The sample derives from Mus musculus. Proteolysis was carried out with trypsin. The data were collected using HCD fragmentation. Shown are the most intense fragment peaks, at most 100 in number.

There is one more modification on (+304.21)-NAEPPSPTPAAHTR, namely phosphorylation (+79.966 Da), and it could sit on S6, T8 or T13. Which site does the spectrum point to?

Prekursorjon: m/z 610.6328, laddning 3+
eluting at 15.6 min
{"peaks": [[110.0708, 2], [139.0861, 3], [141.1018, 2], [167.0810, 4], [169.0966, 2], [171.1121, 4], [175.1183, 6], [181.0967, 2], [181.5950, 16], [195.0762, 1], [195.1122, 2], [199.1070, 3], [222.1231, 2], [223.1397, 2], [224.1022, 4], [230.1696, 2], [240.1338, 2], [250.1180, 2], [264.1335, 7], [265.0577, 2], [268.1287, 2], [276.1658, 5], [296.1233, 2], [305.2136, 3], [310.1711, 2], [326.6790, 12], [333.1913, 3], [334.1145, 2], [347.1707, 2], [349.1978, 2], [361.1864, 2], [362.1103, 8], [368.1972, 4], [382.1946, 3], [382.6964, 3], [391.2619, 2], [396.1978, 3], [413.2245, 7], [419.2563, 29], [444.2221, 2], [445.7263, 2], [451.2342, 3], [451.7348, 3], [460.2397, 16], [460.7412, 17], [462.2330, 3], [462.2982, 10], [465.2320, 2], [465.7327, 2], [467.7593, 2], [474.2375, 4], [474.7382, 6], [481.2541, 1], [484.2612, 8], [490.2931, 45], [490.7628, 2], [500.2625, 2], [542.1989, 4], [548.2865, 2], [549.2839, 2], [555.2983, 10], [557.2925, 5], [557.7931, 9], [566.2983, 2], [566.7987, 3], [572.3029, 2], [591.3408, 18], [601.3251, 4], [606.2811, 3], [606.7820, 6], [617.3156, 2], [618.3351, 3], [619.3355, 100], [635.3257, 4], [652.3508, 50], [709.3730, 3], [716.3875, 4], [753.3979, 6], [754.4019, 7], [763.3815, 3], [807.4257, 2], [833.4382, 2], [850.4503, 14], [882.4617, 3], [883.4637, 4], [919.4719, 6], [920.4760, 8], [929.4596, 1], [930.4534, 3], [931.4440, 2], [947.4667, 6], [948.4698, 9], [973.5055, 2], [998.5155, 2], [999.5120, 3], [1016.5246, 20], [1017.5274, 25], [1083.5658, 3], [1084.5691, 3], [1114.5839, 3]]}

Answer: S6 ((+304.21)-NAEPPS(+79.97)PTPAAHTR). The evidence from y(7) at 753.3979 and y(8) at 850.4503 fits S6 and not T8. y(6)²⁺ at 326.6790, y(6) at 652.3508 and y(8) at 850.4503 will fit S6 but will not fit T13.

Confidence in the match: firm, 99%
Fragment assignments: y(1) 175.1183; y(2) 276.1658; y(3) 413.2245; y(4) 484.2612; y(5) 555.2983; y(6) 652.3508; y(6)²⁺ 326.6790; y(7) 753.3979; y(8) 850.4503; y(11)²⁺ 606.2811; b(1) 419.2563; b(2) 490.2931; b(3) 619.3355; b(4) 716.3875; y(3)-NH3 396.1978; y(6)-NH3 635.3257; y(7)-H2O²⁺ 368.1972; y(9)-H3PO4 919.4719; y(9)-H3PO4²⁺ 460.2397; y(10)-H3PO4 1016.5246; y(11)-H3PO4²⁺ 557.2925; b(3)-H2O 601.3251; b(6)-H3PO4 882.4617; a(1) 391.2619; a(2) 462.2982; a(3) 591.3408; PA-CO internal 141.1018; PA internal 169.0966; PT-CO internal 171.1121; PT-H2O internal 181.0967; PP internal 195.1122; PT internal 199.1070; PAA internal 240.1338; PS(+79.97) internal 265.0577; PPS(+79.97) internal 362.1103; imm. H 110.0708; cleaved tag 305.2136; y(9)-H3PO4²⁺ M+1 460.7412; y(10)-H3PO4 M+1 1017.5274